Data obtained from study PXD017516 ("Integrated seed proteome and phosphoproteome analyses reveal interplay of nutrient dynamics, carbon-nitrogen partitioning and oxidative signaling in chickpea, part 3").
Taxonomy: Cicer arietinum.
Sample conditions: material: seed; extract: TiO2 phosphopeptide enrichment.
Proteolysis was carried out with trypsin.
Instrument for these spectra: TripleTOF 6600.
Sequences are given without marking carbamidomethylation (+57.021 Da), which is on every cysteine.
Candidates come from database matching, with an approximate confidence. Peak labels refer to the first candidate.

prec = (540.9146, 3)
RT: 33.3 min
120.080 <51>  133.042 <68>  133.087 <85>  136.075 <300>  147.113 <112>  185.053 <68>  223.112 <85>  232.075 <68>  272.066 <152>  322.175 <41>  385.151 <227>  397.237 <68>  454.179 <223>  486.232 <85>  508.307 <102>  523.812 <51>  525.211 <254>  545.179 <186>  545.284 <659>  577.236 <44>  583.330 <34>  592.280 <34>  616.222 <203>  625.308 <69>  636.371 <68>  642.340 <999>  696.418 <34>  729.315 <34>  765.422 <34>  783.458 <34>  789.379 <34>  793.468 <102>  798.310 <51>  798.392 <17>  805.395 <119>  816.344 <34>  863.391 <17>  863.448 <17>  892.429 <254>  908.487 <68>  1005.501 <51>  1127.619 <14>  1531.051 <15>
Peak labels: y4 545.284; y5 +P 642.340; y6 +Y 805.395; y7 +S 892.429; y8 +L 1005.501; b2 +[-17.0265]-QC 272.066; b3 +I 385.151; b4 +C 545.179; b5 +A 616.222; b6 +L 729.315; b7 +S 816.344; y5-NH3 625.308; b7-H2O 798.310; internal CA 232.075; Imm-C(cam) 133.042; Imm-Y 136.075
Ranking: {"[-17.0265]-QCICALSYPPICR": "99%"}
PTMs: cyclisation to pyroglutamate on the N-terminus; Theoretical neutral mass: 1619.7258 Da; Precursor mass error: -2.4 ppm; From protein: Bowman-Birk type proteinase inhibitor-like (LOC101502102, A0A1S2XQ25); Location: 85-97; Species: Cicer arietinum; Precursor neutral mass: 1619.722 Da